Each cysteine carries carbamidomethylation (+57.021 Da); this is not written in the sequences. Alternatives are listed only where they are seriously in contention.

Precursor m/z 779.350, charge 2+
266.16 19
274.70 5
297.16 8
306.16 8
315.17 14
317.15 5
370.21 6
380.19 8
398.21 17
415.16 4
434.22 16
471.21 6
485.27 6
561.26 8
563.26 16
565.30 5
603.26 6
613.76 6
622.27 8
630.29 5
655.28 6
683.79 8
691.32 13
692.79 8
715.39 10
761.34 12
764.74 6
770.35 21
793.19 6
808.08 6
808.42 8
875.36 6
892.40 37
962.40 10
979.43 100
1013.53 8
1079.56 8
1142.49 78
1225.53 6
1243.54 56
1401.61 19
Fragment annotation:
b(4)-18: 297.16
y(2): 306.16
b(4): 315.17
b(5)-18: 398.21
y(3): 434.22
b(6)-18: 561.26
y(4): 563.26
y(10)-17^2: 613.76
y(10)^2: 622.27
y(5): 691.32
y(12)-17^2: 692.79
p-18^2: 770.35
y(7)-17: 875.36
y(7): 892.40
y(8)-17: 962.40
y(8): 979.43
y(9): 1142.49
y(10)-18: 1225.53
y(10): 1243.54
y(12): 1401.61
Best candidate: GVGTTYSNSQEQMR
Estimated probability: 0.99
Elemental formula: C62H100N20O25S
Calculated monoisotopic mass: 1556.6889 Da
Share of listed intensity explained: 75%
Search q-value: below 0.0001
Stretches of unproven order: G1-V2, G3-T4, N8-S9, M13-R14

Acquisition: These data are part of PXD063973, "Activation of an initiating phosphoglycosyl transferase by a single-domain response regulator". The sample derives from Myxococcus xanthus DK 1622. Conditions of this sample: strain: DK1622 background; material: cells. Protease: trypsin. MS/MS on Orbitrap Exploris 480, fragmentation by HCD.